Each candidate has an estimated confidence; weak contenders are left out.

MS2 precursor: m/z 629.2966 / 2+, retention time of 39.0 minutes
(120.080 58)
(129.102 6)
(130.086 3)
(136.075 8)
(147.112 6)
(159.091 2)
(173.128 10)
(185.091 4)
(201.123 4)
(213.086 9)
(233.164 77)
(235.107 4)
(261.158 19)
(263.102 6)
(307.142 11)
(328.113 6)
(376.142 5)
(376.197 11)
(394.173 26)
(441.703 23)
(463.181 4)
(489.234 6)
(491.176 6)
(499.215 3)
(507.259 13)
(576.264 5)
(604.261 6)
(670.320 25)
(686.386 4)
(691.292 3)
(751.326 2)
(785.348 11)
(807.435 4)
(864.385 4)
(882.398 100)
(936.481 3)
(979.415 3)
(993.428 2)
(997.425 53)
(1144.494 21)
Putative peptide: IFDPDYLSC[+57.0215]K
Reliability: 99%
Mods: carbamidomethylation on C9 | Precursor error: +3.1 ppm | Intensity explained: 92% | Cleavages seen: 9 of 9 | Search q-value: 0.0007 | Organism: Caenorhabditis elegans | Neutral mass: 1256.579 Da | Residues the ladder does not order: none
Explained peaks:
ion	m/z
immonium F	120.08
y1-H2O	129.10
y1-NH3	130.09
immonium Y	136.08
y1	147.11
LS-CO internal	173.13
DP-CO internal	185.09
LS internal	201.12
DP internal	213.09
a2	233.16
FD-CO internal	235.11
b2	261.16
FD internal	263.10
y2	307.14
DPD internal	328.11
y3	394.17
y7++	441.70
PDYL internal	489.23
DPDY internal	491.18
y8++	499.22
y4	507.26
PDYLS internal	576.26
y5	670.32
b6	751.33
y6	785.35
y7-H2O	864.39
y7	882.40
y8-H2O	979.42
y8	997.43
y9	1144.49

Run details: Derived from Caenorhabditis elegans. Recorded for this sample: material: embryos; treatment: heat stress (26 °C); extract: GFP-Trap immunoprecipitation. The protein sample was treated with trypsin for digestion. Mass spectrometer: Orbitrap Exploris 480. Fragmentation method: HCD.